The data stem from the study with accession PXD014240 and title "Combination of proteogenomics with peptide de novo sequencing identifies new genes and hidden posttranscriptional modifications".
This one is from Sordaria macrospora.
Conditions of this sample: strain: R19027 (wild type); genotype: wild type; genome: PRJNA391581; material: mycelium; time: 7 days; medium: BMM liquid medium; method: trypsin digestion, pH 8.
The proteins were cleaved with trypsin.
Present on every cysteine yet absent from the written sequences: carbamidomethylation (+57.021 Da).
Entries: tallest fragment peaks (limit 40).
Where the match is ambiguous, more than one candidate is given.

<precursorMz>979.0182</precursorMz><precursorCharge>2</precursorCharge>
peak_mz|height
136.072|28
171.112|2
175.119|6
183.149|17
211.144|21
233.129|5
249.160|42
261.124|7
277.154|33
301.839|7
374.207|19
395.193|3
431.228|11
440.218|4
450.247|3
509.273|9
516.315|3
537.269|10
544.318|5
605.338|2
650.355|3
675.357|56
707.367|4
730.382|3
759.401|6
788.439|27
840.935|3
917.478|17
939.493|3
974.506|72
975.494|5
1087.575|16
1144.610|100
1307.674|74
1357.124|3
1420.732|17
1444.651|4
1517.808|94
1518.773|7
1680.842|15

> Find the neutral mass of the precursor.
Taking the proton mass 1.00728 off the m/z and then multiplying by 2 gives 1956.022 Da.

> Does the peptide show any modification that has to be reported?
Nope.

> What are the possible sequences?
- YIYPLYGLGELPQGFAR (99%)

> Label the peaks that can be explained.
171.112 (int(GL)), 175.119 (y1), 183.149 (int(PL-CO)), 211.144 (int(PL)), 233.129 (int(YP-CO)), 249.160 (a2), 261.124 (int(YP)), 277.154 (b2), 374.207 (int(IYP)), 431.228 (int(PLYG)), 440.218 (b3), 450.247 (y4), 509.273 (a4), 537.269 (b4), 650.355 (b5), 675.357 (y6), 759.401 (y14^2), 788.439 (y7), 840.935 (y15^2), 917.478 (y8), 974.506 (y9), 1087.575 (y10), 1144.610 (y11), 1307.674 (y12), 1517.808 (y14)

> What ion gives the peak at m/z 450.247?
Identity of m/z 450.247: y4 - the last 4 residues (GFAR), charge 1+.